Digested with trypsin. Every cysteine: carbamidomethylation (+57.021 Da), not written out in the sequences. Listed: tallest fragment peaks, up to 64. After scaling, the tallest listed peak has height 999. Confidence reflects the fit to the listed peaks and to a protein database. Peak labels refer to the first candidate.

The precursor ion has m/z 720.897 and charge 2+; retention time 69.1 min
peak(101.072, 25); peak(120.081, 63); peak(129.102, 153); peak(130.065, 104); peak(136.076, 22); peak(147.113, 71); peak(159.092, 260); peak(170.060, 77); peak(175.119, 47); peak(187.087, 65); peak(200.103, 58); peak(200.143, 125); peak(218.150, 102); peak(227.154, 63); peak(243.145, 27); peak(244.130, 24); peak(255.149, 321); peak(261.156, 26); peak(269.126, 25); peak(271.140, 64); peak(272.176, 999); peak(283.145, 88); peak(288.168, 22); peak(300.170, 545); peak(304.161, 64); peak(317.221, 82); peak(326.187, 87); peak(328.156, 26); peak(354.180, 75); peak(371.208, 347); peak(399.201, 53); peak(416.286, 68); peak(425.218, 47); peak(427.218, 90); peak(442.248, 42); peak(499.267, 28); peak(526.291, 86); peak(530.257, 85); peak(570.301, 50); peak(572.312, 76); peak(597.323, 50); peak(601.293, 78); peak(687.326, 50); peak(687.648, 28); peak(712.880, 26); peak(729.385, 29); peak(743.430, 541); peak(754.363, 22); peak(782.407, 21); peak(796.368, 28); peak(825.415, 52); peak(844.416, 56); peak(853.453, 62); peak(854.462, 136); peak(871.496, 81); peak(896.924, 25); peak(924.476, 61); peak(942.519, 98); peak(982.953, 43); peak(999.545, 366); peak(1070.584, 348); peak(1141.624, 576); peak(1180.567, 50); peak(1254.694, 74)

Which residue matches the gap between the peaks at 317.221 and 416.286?
Subtraction gives 99.065, which matches the residue mass of valine (V) (99.068).

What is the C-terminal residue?
Residue: lysine (K).

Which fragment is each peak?
147.113 is y_1+ +K; 218.150 is y_2+ +A; 317.221 is y_3+ +V; 416.286 is y_4+ +V; 743.430 is y_7+ +PTE; 871.496 is y_8+ +Q; 942.519 is y_9+ +A; 999.545 is y_10+ +G; 1070.584 is y_11+ +A; 1141.624 is y_12+ +A; 1254.694 is y_13+ +L; 300.170 is b_2+ +WL; 371.208 is b_3+ +A; 442.248 is b_4+ +A; 499.267 is b_5+ +G; 570.301 is b_6+ +A; 129.102 is y_1-H2O+; 854.462 is y_8-NH3+; 272.176 is a_2+; 200.103 is internal-AQ; 271.140 is internal-AAGA; 354.180 is internal-GAQP; 427.218 is internal-PTEV; 526.291 is internal-PTEVV; 597.323 is internal-PTEVVA; 101.072 is immonium Q; 159.092 is immonium W

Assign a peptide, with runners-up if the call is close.
- WLAAGAQPTEVVAK, 0.99